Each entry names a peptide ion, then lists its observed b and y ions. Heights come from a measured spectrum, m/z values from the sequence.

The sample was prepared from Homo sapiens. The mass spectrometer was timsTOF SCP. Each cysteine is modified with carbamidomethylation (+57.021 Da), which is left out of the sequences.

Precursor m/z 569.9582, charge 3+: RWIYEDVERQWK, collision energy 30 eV
309.180=78% <y4²⁺>
310.171=46% <b4²⁺>
333.192=38% <y2>
343.188=58% <b2>
373.701=12% <y5²⁺>
423.235=65% <y6²⁺>
456.272=100% <b3>
480.749=62% <y7²⁺>
545.270=73% <y8²⁺>
617.352=37% <y4>
619.335=76% <b4>
624.312=58% <b9²⁺>
626.801=39% <y9²⁺>
683.344=33% <y10²⁺>
688.341=83% <b10²⁺>
746.394=100% <y5>
748.378=30% <b5>
776.383=36% <y11²⁺>
781.381=86% <b11²⁺>
845.463=33% <y6>
863.405=48% <b6>
960.490=37% <y7>
962.473=27% <b7>
1089.532=44% <y8>
1252.596=34% <y9>

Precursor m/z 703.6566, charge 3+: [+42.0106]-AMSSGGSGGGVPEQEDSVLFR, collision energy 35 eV
245.095=72% <b2>
322.187=56% <y2>
332.127=64% <b3>
419.159=67% <b4>
435.271=81% <y3>
476.181=55% <b5>
497.254=100% <y8²⁺>
533.202=51% <b6>
534.340=66% <y4>
610.301=53% <y10²⁺>
620.234=73% <b7>
621.372=36% <y5>
734.277=69% <b9>
736.399=42% <y6>
791.299=44% <b10>
845.905=65% <y17²⁺>
865.441=57% <y7>
993.500=33% <y8>
1116.463=61% <b13>
1122.543=69% <y9>
1219.595=53% <y10>

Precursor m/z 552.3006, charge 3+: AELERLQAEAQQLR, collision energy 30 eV
288.203=50% <y2>
416.262=55% <y3>
544.320=47% <y4>
606.844=100% <y10²⁺>
615.357=99% <y5>
671.365=71% <y11²⁺>
712.399=51% <b6>
727.907=92% <y12²⁺>
740.891=49% <b13²⁺>
744.400=50% <y6>
792.429=68% <y13²⁺>
815.437=47% <y7>
840.457=42% <b7>
911.495=47% <b8>
1040.537=51% <b9>

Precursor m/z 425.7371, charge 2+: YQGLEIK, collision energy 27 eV
260.197=26% <y2>
292.129=100% <b2>
349.151=20% <b3>
389.239=64% <y3>
559.345=59% <y5>
687.404=72% <y6>

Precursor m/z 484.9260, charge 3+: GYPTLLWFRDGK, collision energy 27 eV
221.092=51% <b2>
404.709=100% <y6²⁺>
461.251=49% <y7²⁺>
475.262=25% <y4>
517.793=43% <y8²⁺>
568.317=66% <y9²⁺>
616.843=80% <y10²⁺>
622.331=45% <y5>
808.410=40% <y6>
921.494=45% <y7>
1034.578=11% <y8>

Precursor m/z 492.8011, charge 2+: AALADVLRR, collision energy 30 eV
256.166=57% <b3>
327.203=100% <b4>
331.220=71% <y2>
442.230=61% <b5>
444.304=54% <y3>
541.298=33% <b6>
543.373=52% <y4>
658.399=49% <y5>
729.437=83% <y6>
810.483=40% <b8>
842.521=62% <y7>

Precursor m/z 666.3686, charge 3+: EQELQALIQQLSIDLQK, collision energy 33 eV
388.255=100% <y3>
628.294=49% <b5>
812.415=34% <b7>
816.483=72% <y7>
944.541=70% <y8>

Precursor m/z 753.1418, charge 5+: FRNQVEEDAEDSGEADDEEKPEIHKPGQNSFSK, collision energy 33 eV
645.347=82% <b5>
774.389=77% <b6>
864.421=91% <y8>
903.432=82% <b7>
1018.459=46% <b8>
1089.496=100% <b9>